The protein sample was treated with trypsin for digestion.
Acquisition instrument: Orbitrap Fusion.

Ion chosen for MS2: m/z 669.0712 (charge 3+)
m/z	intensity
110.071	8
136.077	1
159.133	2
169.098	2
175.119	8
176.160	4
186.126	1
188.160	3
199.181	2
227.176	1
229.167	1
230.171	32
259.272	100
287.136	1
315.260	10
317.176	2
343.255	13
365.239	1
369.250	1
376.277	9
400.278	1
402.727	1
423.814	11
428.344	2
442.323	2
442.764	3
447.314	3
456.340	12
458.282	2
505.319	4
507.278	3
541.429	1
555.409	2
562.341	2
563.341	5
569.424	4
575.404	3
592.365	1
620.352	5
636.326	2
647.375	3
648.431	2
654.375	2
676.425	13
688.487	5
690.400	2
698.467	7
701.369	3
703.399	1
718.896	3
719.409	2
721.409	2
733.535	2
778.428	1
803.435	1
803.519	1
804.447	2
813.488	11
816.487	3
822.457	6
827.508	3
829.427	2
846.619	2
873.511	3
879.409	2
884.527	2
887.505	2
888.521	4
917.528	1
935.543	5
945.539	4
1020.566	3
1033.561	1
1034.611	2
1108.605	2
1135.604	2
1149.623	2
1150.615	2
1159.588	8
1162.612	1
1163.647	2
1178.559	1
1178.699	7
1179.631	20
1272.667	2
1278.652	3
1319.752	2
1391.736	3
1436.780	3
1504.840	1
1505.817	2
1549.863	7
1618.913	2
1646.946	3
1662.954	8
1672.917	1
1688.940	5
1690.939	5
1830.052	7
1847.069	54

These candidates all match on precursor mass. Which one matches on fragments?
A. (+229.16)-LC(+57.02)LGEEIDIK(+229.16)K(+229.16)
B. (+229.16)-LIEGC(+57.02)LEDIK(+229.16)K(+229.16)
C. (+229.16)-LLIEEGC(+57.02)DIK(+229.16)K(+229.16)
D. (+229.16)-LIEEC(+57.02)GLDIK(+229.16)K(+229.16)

Answer: C ((+229.16)-LLIEEGC(+57.02)DIK(+229.16)K(+229.16)).

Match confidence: very strong
Assignments: {"376.277": "y1 +K(+229.16)", "733.535": "y2 +K(+229.16)", "846.619": "y3 +I", "423.814": "y3^2+", "1178.699": "y6 +GC(+57.02)D", "654.375": "y7^2+ +E", "1436.780": "y8 +E", "718.896": "y8^2+", "1549.863": "y9 +I", "1662.954": "y10 +L", "343.255": "b1 +(+229.16)-L", "456.340": "b2 +L", "569.424": "b3 +I", "698.467": "b4 +E", "827.508": "b5 +E", "884.527": "b6 +G", "1159.588": "b8 +C(+57.02)D", "1272.667": "b9 +I", "315.260": "a1", "428.344": "a2", "541.429": "a3", "230.171": "cleaved tag"}